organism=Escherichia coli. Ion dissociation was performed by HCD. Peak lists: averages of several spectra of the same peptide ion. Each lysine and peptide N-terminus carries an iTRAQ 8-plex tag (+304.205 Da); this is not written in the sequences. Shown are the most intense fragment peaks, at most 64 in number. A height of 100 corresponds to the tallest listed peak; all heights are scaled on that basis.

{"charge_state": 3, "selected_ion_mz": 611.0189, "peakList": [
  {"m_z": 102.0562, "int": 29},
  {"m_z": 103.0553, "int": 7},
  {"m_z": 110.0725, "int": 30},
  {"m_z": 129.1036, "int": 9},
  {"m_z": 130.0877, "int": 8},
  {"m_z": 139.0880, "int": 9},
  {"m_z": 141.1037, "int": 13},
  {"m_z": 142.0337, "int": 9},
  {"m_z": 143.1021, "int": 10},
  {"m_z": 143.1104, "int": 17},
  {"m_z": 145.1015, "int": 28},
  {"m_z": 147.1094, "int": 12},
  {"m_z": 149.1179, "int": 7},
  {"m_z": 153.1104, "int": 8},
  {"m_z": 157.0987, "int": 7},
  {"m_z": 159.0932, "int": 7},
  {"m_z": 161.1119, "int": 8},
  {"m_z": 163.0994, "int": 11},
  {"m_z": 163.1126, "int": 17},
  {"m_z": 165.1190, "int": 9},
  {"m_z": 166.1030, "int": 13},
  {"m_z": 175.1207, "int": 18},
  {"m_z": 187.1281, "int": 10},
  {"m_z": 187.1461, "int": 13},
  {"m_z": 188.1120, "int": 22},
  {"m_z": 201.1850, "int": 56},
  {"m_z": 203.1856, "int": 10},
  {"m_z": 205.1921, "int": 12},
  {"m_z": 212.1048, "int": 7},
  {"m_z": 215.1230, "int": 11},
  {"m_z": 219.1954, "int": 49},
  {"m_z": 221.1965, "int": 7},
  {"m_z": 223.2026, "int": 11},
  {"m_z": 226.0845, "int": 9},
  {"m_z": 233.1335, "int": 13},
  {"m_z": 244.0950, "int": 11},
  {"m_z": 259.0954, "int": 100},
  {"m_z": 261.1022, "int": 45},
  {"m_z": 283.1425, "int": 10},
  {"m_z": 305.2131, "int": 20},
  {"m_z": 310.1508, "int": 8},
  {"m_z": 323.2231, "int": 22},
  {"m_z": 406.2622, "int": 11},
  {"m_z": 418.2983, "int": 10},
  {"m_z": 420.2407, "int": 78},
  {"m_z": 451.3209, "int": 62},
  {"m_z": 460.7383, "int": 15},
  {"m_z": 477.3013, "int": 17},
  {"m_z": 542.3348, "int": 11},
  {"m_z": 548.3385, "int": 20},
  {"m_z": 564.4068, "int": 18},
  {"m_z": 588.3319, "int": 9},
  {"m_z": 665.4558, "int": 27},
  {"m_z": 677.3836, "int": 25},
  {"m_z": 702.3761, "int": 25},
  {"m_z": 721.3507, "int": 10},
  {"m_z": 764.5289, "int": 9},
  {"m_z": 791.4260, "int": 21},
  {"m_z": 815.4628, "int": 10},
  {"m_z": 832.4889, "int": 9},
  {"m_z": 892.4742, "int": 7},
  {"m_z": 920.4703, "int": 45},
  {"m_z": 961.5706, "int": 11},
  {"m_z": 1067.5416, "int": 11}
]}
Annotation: {"102.0562": "imm E", "305.2131": "whole tag", "406.2622": "b1", "451.3209": "y1", "477.3013": "b2", "548.3385": "b3", "564.4068": "y2", "665.4558": "y3", "677.3836": "b4", "764.5289": "y4", "791.4260": "b5", "892.4742": "a6", "920.4703": "b6", "1067.5416": "b7"}
Call: TAAENEFVTLK
Est. probability: 0.99
Modifications: only the fixed ones; Molecular formula: C68[13C]14H135N19[15N]2O25; Cleavages seen: 10 of 10; Stretches of unproven order: none